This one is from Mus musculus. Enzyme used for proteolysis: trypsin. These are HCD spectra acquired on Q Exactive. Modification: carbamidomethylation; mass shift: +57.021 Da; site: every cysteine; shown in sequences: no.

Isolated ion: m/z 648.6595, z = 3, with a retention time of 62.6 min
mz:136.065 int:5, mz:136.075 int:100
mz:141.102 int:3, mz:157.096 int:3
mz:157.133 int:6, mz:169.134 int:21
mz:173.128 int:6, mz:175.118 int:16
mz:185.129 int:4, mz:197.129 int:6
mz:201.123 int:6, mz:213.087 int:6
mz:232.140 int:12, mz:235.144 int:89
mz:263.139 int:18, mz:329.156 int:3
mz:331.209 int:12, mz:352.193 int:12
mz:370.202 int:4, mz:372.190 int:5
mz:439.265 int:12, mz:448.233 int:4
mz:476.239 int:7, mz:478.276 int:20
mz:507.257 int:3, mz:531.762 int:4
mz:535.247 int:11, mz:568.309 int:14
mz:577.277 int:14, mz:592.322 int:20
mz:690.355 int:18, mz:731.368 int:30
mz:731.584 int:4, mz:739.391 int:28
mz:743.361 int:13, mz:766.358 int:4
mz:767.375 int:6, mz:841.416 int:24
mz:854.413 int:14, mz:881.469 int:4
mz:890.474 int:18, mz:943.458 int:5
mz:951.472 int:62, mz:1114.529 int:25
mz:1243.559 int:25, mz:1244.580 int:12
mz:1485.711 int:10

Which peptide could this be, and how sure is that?
1. YVPVK(gg)EYPDFNFVGR 99%

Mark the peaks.
immonium Y (136.075); int(VG) (157.096); int(VP-CO) (169.134); y(1) (175.118); int(VP) (197.129); int(PD) (213.087); y(2) (232.140); a(2) (235.144); b(2) (263.139); y(3) (331.209); y(6)(2+) (370.202); int(K(gg)E) (372.190); int(PVK(gg)) (439.265); y(8)(2+) (476.239); y(4) (478.276); int(K(gg)EY) (535.247); int(PVK(gg)E) (568.309); y(5) (592.322); int(PVK(gg)EY) (731.368); y(6) (739.391); y(11)(2+) (743.361); y(13)(2+) (841.416); y(7) (854.413); y(8) (951.472); y(9) (1114.529); y(10) (1243.559); y(11) (1485.711)

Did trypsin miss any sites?
No site was missed.

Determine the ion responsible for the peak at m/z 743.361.
The signal at m/z 743.361 corresponds to y(11)(2+), namely the last 11 residues (KEYPDFNFVGR), charge 2+.